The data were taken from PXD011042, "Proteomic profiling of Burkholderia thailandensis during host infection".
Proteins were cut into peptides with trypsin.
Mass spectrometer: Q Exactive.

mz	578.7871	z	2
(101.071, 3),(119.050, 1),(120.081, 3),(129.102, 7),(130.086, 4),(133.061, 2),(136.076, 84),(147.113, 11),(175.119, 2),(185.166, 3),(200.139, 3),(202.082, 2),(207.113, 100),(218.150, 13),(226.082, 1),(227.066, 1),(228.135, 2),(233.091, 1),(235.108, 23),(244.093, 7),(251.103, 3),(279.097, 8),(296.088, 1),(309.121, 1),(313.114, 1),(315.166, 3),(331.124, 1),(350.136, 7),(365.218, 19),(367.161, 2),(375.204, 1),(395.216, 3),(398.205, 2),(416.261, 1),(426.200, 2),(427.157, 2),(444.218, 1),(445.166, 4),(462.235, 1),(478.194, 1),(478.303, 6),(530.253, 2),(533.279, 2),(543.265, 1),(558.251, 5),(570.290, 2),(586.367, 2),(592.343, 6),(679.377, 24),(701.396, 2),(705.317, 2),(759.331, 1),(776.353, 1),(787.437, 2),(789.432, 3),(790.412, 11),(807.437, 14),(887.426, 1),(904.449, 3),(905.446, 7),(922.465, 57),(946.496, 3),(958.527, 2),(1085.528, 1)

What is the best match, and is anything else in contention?
AYDQSNIFAK (prob. 0.99)

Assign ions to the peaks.
immonium Q at 101.071; immonium F at 120.081; y1-H2O+ at 129.102; y1-NH3+ at 130.086; immonium Y at 136.076; y1+ at 147.113; y2-H2O+ at 200.139; internal-SN at 202.082; a2+ at 207.113; y2+ at 218.150; internal-NI at 228.135; b2+ at 235.108; internal-DQ at 244.093; internal-YD-CO at 251.103; internal-YD at 279.097; internal-DQS-H2O at 313.114; internal-SNI at 315.166; internal-DQS at 331.124; b3+ at 350.136; y3+ at 365.218; internal-NIF at 375.204; y7-H2O++ at 395.216; internal-DQSN at 445.166; internal-SNIF at 462.235; b4+ at 478.194; y4+ at 478.303; y9++ at 543.265; y5+ at 592.343; y6+ at 679.377; y7-H2O+ at 789.432; y7-NH3+ at 790.412; y7+ at 807.437; y8-H2O+ at 904.449; y8-NH3+ at 905.446; y8+ at 922.465; y9+ at 1085.528

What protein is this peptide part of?
Scavenger mRNA decapping enzyme C-term binding family protein (C7S16_6264, A0AAW9CLH6, Burkholderia thailandensis), residues 2 to 11.